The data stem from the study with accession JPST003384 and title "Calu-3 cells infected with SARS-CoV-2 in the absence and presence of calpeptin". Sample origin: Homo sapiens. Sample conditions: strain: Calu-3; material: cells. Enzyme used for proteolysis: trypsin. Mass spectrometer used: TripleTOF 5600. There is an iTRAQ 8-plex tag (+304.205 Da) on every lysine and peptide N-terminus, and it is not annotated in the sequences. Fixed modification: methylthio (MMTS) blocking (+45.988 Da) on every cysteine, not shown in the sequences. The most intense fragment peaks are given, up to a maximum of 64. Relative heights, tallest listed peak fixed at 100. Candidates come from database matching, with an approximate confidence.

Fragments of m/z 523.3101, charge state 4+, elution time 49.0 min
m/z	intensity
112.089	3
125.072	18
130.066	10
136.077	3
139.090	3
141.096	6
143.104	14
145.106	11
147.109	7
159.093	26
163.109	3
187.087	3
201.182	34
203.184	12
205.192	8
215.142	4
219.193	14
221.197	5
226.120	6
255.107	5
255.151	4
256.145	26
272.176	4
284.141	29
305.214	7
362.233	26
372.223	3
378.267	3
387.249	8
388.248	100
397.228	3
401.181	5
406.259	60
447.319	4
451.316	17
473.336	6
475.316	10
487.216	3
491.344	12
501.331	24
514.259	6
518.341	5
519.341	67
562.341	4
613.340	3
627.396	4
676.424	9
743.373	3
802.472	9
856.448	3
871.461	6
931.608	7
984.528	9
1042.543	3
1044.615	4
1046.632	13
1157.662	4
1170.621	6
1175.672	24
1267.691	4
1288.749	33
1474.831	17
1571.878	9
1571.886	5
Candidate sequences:
- TIPWLEDRVPQK	99%
PTMs: only the fixed ones
Molecular formula: C82[13C]14H156N24[15N]2O25
Precursor error: -1.5 ppm
Source protein: Alpha-actinin-4 (ACTN4, O43707)
Species: Homo sapiens
Residues the ladder does not order: P10-Q11
Fragment annotation: Imm-W at 159.093; internal PQ at 226.120; internal PW-CO at 256.145; internal PW at 284.141; cleaved tag at 305.214; a1 at 378.267; y4 2+ at 388.248; b1 at 406.259; y1 at 451.316; a2 at 491.344; b2-H2O at 501.331; internal LEDR at 514.259; b2 at 519.341; y2-NH3 at 562.341; y3 at 676.424; b4 at 802.472; y5 at 931.608; b6 at 1044.615; y6 at 1046.632; y7-H2O at 1157.662; y7 at 1175.672; y8 at 1288.749; y9 at 1474.831; y10 at 1571.886